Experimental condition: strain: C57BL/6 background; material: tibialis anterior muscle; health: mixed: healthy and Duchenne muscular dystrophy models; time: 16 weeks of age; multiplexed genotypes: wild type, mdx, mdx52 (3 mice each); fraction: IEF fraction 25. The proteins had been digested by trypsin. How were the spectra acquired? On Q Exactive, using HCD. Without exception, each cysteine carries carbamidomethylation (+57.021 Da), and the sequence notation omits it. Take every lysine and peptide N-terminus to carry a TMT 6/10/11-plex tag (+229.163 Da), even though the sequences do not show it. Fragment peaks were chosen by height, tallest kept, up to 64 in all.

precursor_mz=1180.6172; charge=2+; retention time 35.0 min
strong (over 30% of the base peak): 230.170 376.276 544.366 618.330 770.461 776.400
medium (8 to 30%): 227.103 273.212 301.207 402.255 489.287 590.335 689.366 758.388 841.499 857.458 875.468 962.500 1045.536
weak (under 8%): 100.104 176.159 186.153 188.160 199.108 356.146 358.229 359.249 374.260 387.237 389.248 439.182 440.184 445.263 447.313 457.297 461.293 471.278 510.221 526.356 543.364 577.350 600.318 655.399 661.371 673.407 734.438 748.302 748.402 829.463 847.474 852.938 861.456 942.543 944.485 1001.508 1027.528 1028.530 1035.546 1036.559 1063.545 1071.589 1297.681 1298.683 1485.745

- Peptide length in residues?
  19 residues in total.

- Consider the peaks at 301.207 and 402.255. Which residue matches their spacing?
  The separation is 101.048, consistent with threonine (T) at residue mass 101.048.

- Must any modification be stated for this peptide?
  The answer is no.

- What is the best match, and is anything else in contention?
  #1 ATSEASVSTPEETAPEPAK 99%

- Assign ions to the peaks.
  y3 at 544.366; intact tag at 230.170; y1 at 376.276; y5 at 770.461; b4 at 618.330; b6 at 776.400; b5 at 689.366; b1 at 301.207; b6-H2O at 758.388; b7 at 875.468; b8 at 962.500; b2 at 402.255; b3 at 489.287; b7-H2O at 857.458; b9-H2O at 1045.536; internal PE at 227.103; a4 at 590.335; y6 at 841.499; a1 at 273.212; y2 at 447.313; y10 iso1 at 1298.683; b9 at 1063.545; b8-H2O at 944.485; a7 at 847.474; a6 at 748.402; y10 at 1297.681; a2 at 374.260; internal TP at 199.108; y7 at 942.543; internal PEE at 356.146; b4-H2O at 600.318; y4 at 673.407; a5 at 661.371; y3-H2O at 526.356; a3 at 461.293; y4-H2O at 655.399; y1-NH3 at 359.249; b3-H2O at 471.278; a9 at 1035.546; y8 at 1071.589

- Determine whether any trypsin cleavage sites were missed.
  There are none.

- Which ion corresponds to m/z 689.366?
  It is b5 at m/z 689.366: the first 5 residues (ATSEA), charge 1+.